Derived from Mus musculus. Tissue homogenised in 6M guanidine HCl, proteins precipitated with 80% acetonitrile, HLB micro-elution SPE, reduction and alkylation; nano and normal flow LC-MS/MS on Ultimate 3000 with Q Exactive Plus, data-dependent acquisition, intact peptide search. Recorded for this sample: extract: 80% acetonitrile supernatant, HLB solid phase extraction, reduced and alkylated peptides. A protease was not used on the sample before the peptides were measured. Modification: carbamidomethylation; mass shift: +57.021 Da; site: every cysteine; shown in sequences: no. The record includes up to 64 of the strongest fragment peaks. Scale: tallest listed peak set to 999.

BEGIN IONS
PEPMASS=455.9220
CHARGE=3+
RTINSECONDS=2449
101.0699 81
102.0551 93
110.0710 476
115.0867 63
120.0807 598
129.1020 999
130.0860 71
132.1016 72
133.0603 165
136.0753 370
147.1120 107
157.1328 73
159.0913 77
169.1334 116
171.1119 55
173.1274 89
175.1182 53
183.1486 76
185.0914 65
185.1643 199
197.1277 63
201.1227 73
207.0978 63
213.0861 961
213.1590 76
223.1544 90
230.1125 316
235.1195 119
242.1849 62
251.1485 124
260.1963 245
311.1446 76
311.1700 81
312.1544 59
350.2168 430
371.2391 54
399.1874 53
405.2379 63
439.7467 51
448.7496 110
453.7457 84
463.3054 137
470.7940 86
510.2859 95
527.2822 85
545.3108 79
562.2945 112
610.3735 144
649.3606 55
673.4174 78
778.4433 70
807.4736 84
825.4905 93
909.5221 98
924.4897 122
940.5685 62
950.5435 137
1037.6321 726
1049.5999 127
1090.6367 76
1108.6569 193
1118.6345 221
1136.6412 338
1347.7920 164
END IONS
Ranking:
#1 LVHIFKPDVSPN | 0.99
Chemical formula: C64H100N16O17 | Calculated monoisotopic mass: 1364.7452 Da | Error: -0.8 ppm | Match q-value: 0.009 | Species: Mus musculus | Precursor neutral mass: 1364.744 Da | Order not fixed by the main ion series: L1-V2, K6-D8, V9-S10
Interpreted peaks: imm(H) (110.07); imm(F) (120.08); y1 (133.06); internal SP (185.09); a2 (185.16); y2-NH3 (213.09); b2 (213.16); internal HI-CO (223.15); y2 (230.11); internal HI (251.15); internal PDV (312.15); b3 (350.22); y4-NH3 (399.19); b4 (463.31); b5 (610.37); b8 (950.54); b10-H2O (1118.63); b10 (1136.64)